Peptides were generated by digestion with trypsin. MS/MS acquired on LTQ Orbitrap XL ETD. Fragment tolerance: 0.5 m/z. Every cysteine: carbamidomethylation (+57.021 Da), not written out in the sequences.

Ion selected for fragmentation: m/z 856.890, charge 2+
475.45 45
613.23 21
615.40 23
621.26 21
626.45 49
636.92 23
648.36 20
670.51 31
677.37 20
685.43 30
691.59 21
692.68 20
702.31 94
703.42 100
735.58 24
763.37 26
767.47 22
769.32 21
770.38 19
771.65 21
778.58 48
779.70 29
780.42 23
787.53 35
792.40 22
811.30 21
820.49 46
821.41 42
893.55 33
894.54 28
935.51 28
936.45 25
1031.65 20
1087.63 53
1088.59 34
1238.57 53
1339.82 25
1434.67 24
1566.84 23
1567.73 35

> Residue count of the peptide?
Residue count: 16.

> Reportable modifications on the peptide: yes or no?
Yes (cyclisation to pyroglutamate on the N-terminus).

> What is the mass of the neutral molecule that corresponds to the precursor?
1711.765 Da [(m/z − 1.00728) × 2].

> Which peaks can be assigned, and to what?
y4 (475.45) | b6 (626.45) | y12++ (636.92) | b13++ (670.51) | y6 (691.59) | y7 (778.58) | y7 13C (779.70) | b8 (820.49) | y8 (893.55) | b9 (935.51) | y10 (1087.63) | y10 13C (1088.59) | b12 (1238.57) | b13 (1339.82) | b14-H2O (1434.67) | b15 (1566.84)

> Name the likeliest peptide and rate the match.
{"[Gln->pyro-Glu]-QLSENAGHDSTDTLNK": "very high, 99%"}

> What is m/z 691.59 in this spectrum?
mz=691.59; ion=y6; description=the last 6 residues (TDTLNK), charge 1+